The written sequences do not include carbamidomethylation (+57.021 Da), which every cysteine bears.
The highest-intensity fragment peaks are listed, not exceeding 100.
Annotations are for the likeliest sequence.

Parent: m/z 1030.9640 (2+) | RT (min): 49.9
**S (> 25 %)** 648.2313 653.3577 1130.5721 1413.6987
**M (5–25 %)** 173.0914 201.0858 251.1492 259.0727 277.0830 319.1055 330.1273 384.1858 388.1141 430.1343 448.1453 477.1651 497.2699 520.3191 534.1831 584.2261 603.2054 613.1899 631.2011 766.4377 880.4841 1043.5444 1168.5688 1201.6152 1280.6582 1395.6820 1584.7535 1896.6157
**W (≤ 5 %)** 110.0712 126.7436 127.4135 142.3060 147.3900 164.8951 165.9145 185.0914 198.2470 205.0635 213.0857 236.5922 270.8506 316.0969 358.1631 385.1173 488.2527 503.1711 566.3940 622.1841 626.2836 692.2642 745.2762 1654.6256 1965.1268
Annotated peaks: {"y13": 1413.70, "y6": 653.36, "y10": 1130.57, "b6": 648.23, "y4": 497.27, "y11": 1201.62, "y3": 384.19, "b4": 477.17, "y8": 880.48, "y9": 1043.54, "b3": 330.13, "int M[+15.9949]GN": 319.11, "b6-NH3": 631.20, "b6-CH4SO": 584.23, "y15": 1584.75, "int LH": 251.15, "y7": 766.44, "b5": 534.18, "int EM[+15.9949]": 277.08, "y13-H2O": 1395.68, "b2": 201.09, "int EM[+15.9949]-H2O": 259.07, "int EM[+15.9949]GN": 448.15, "a2": 173.09, "b7": 745.28, "int PD": 213.09, "H immonium": 110.07, "int PD-CO": 185.09, "int M[+15.9949]G": 205.06}
Call: AEEM[+15.9949]GNPDASYNLGVLHLD, 0.99
Modified residues: oxidation on M4
Formula: C87H133N23O33S
Precursor error: -1.1 ppm
Explained intensity: 79%
Cleavages seen: 14 of 18
Species: Homo sapiens
Observed mass: 2059.913 Da

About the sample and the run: The sample comes from Homo sapiens. The data were collected using HCD fragmentation.